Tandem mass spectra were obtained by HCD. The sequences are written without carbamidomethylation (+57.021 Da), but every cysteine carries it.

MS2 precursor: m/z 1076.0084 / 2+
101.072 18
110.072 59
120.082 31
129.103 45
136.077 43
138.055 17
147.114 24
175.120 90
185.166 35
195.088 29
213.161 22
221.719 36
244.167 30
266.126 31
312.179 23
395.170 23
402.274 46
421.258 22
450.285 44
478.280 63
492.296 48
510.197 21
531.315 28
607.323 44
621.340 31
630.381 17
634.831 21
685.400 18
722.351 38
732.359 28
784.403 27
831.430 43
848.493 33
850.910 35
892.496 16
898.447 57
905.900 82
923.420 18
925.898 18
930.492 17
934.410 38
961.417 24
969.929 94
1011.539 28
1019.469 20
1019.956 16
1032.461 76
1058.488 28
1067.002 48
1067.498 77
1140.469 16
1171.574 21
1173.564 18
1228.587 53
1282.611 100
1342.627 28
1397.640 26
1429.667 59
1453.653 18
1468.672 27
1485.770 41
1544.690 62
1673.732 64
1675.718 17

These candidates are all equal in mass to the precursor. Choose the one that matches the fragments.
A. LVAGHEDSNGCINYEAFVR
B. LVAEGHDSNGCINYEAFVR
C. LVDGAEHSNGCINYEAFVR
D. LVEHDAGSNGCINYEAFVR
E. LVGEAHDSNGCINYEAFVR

(A)
Matched b and y ions: 22 for A, 20 for B, 17 for C, 17 for D and 19 for E.

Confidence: almost certain, 99%
Ions assigned: 969.929 is y17 2+, 175.120 is y1, 905.900 is y15 2+, 1067.498 is parent-NH3 2+, 1673.732 is y14, 478.280 is b5, 1544.690 is y13, 110.072 is immonium H, 1429.667 is y12, 898.447 is y7, 1228.587 is y10, 492.296 is y4, 1067.002 is parent-H2O 2+, 607.323 is b6, 450.285 is a5, 136.077 is immonium Y, 934.410 is y16 2+, 722.351 is b7, 185.166 is a2, 621.340 is y5, 266.126 is int. AGH, 120.082 is immonium F, 195.088 is int. GH, 1011.539 is y8, 1342.627 is y11, 784.403 is y6, 961.417 is y17-NH3 2+, 395.170 is int. AGHE, 213.161 is b2, 421.258 is y3, 1171.574 is y9, 1019.469 is y18 2+, 923.420 is b9, 925.898 is y16-NH3 2+